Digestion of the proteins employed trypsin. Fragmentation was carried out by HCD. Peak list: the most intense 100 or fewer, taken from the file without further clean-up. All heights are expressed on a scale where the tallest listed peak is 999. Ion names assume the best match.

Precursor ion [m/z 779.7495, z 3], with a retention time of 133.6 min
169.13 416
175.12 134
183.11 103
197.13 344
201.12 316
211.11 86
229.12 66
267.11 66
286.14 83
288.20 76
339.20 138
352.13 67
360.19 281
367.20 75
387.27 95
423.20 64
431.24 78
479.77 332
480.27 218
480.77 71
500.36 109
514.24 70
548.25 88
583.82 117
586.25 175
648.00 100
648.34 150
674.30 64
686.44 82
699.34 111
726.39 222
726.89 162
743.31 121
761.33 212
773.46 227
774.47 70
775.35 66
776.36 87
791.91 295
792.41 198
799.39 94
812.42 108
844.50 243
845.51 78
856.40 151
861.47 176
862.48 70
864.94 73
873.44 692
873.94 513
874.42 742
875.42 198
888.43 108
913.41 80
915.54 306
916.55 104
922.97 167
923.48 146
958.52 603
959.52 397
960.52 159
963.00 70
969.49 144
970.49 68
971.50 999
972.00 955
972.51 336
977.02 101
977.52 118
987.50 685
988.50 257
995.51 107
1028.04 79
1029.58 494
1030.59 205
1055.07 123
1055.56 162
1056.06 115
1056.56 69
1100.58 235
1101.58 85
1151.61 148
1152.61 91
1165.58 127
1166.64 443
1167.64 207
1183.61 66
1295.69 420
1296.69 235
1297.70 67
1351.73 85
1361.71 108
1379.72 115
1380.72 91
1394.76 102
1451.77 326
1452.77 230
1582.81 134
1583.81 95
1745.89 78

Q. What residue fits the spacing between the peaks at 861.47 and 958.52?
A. The interval measures 97.05 and matches proline (P), residue mass 97.05.

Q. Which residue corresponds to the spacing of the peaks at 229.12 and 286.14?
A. The spacing of 57.02 matches glycine (G), whose residue mass is 57.02.

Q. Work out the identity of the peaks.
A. 958.52 (y8) | 959.52 (y8+i) | 479.77 (y8^2) | 201.12 (a2) | 480.27 (y8^2+i) | 861.47 (y7) | 1055.56 (y19^2+i) | 960.52 (y8+2i) | 1165.58 (b11-H2O) | 1055.07 (y19^2) | 977.52 (y17^2+i) | 1379.72 (b13) | 1056.06 (y19^2+2i) | 1361.71 (b13-H2O) | 977.02 (y17^2) | 1380.72 (b13+i) | 211.11 (b2-H2O) | 286.14 (b3) | 431.24 (y7^2) | 367.20 (b4-H2O) | 480.77 (y8^2+2i) | 862.48 (y7+i) | 1056.56 (y19^2+3i) | 1183.61 (b11) | 229.12 (b2)

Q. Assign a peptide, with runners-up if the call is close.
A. EVGVEDLLGRDPVPPFEDLIK
Confidence: confident, 99%

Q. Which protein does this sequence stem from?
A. Capsular biosynthesis protein (AZI85_15985, A0A150WUC4, Bdellovibrio bacteriovorus), residues 255 to 275 (other genes whose proteins hold it: 1).

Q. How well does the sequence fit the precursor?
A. The deviation from the calculated m/z of 779.7494 is +0.1 ppm.

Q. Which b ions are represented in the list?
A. b2, b3, b11 and b13.